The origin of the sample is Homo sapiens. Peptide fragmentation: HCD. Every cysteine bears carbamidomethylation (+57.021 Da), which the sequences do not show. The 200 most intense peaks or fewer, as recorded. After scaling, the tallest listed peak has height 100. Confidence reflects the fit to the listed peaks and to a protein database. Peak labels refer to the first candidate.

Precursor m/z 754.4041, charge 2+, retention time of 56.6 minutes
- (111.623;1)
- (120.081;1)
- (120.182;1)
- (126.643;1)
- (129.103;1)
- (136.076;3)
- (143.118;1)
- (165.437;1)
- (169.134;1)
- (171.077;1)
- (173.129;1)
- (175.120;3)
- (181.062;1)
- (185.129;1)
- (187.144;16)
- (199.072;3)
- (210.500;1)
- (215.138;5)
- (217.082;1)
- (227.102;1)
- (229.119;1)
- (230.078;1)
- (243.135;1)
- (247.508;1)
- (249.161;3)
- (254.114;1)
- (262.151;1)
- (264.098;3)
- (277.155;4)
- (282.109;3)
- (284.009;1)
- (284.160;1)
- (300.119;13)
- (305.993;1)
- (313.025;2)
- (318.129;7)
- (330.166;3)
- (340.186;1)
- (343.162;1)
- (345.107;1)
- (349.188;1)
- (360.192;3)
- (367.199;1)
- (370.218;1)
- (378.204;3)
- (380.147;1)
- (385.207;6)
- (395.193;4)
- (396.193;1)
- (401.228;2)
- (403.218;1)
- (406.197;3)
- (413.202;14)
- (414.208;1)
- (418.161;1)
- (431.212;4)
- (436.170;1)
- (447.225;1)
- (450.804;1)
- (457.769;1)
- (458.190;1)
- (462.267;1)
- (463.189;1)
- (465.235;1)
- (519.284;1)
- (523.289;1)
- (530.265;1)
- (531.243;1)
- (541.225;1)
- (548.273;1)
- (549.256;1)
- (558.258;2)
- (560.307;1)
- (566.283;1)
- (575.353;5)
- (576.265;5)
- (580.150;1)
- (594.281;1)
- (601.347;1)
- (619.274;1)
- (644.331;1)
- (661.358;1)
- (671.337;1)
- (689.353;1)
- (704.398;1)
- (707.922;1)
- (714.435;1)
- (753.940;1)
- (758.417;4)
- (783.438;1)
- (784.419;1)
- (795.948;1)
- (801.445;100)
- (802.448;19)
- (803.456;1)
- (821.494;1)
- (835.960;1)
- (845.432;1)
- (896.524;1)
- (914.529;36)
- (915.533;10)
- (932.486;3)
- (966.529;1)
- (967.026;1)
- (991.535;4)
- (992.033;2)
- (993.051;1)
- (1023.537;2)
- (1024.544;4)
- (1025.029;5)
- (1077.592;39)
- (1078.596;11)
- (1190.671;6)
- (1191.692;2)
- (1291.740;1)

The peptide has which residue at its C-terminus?
Arginine (R).

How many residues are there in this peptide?
Residue count: 13.

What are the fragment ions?
y7+ (801.445) | y9+ (1077.592) | y8+ (914.529) | y7+ iso1 (802.448) | int(TL-CO) (187.144) | b4-H2O+ (413.202) | b3-H2O+ (300.119) | y9+ iso1 (1078.596) | y8+ iso1 (915.533) | b3+ (318.129) | y10+ (1190.671) | b5-H2O+ (576.265) | int(TL) (215.138) | y5+ (575.353) | int(LY) (277.155) | b4+ (431.212) | immonium Y (136.076) | int(TLY-H2O) (360.192) | y1+ (175.120) | int(LY-CO) (249.161) | b2-H2O+ (199.072) | int(TLY) (378.204) | int(ELS) (330.166) | y7++ (401.228) | int(STLY) (465.235) | b6-H2O+ (689.353) | y4+ (462.267) | b5+ (594.281) | y7-H2O+ (783.438) | y6+ (704.398) | y11+ (1291.740) | b4-H2O+ iso1 (414.208) | a4+ (403.218) | a5+ (566.283) | int(LPE) (340.186) | y7+ iso2 (803.456) | int(EL) (243.135) | y7-NH3+ (784.419) | y8-H2O+ (896.524) | y8++ (457.769) | int(PE) (227.102) | b2+ (217.082) | y2+ (262.151)

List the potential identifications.
ESTLYLPELSLSR (secure, 99%)

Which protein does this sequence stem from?
Transmembrane gamma-carboxyglutamic acid protein 3 (PRRG3, Q9BZD7), residues 172 to 184.

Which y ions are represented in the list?
y1, y2, y4, y5, y6, y7, y8, y9, y10 and y11.

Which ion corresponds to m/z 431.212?
m/z: 431.212 | Ion: b4+ | Description: the first 4 residues (ESTL), charge 1+

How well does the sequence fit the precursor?
m/z (calc) = 754.4038; error = +0.4 ppm.